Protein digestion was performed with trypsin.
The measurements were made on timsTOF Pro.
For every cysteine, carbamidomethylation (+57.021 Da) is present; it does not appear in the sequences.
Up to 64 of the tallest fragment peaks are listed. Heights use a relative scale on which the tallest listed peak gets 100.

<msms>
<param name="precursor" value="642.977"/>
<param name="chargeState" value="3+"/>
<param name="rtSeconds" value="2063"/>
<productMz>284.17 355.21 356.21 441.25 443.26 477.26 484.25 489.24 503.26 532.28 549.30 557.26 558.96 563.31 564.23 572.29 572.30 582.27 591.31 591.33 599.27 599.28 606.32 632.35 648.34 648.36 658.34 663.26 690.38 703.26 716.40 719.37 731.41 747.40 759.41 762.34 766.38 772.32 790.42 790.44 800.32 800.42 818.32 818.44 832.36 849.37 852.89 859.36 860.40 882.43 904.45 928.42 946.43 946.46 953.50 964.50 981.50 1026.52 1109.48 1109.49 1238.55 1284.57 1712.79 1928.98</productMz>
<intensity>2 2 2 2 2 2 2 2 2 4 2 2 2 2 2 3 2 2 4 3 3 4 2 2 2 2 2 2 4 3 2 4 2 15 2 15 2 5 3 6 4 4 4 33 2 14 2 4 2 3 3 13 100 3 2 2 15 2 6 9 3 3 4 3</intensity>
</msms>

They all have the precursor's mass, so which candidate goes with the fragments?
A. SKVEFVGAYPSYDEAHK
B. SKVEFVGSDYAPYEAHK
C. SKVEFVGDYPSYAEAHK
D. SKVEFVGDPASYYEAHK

A. Ion matches (b and y): 13 for A, 6 for B, 6 for C and 6 for D.

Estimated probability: 99%
Annotated peaks:
| m/z | ion |
|---|---|
| 284.17 | y(2) |
| 355.21 | y(3) |
| 484.25 | y(4) |
| 563.31 | a(5) |
| 591.31 | b(5) |
| 599.28 | y(5) |
| 663.26 | internal PSYDEA |
| 690.38 | b(6) |
| 747.40 | b(7) |
| 762.34 | y(6) |
| 790.44 | a(8) |
| 800.42 | b(8)-H2O |
| 818.44 | b(8) |
| 832.36 | y(7)-NH3 |
| 849.37 | y(7) |
| 928.42 | y(8)-H2O |
| 946.43 | y(8) |
| 953.50 | a(9) |
| 981.50 | b(9) |
| 1109.49 | y(9) |